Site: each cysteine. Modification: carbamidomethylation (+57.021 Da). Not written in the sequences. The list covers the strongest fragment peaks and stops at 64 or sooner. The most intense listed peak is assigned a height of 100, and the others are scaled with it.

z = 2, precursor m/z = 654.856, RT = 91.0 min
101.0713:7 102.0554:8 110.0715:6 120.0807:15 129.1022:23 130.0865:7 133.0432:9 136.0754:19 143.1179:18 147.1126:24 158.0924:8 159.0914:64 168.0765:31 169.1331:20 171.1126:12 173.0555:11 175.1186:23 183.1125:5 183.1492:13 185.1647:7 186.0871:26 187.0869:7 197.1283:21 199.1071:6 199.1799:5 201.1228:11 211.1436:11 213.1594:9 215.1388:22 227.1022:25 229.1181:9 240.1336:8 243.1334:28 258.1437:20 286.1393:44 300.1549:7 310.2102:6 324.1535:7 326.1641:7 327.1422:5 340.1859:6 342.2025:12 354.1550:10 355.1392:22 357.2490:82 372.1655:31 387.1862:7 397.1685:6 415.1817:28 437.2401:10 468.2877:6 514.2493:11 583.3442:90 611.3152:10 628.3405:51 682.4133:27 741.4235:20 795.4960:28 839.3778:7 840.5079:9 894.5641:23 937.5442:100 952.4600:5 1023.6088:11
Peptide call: QGWPVLPLQDR
Confidence in the match: 99%
Mods: none
Elemental formula: C60H93N17O16
Theoretical neutral mass: 1307.6986 Da
Explained intensity: 33%
Bond coverage: 5 of 10
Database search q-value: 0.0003
Observed mass: 1307.697 Da
Annotated peaks: 175.1186: y1 | 628.3405: y5 | 741.4235: y6 | 937.5442: y8 | 186.0871: b2 | 372.1655: b3 | 611.3152: y5-NH3 | 168.0765: b2-H2O | 354.1550: b3-H2O | 355.1392: b3-NH3 | 101.0713: a1 | 158.0924: a2 | 310.2102: int(PVL) | 159.0914: imm(W)

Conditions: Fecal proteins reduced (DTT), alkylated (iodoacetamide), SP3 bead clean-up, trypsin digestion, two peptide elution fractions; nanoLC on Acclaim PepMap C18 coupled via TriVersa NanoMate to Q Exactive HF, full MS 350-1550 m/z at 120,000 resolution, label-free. Recorded for this sample: organism: human gut metagenome; material: feces. The digest was prepared with trypsin. Data acquired on Q Exactive HF.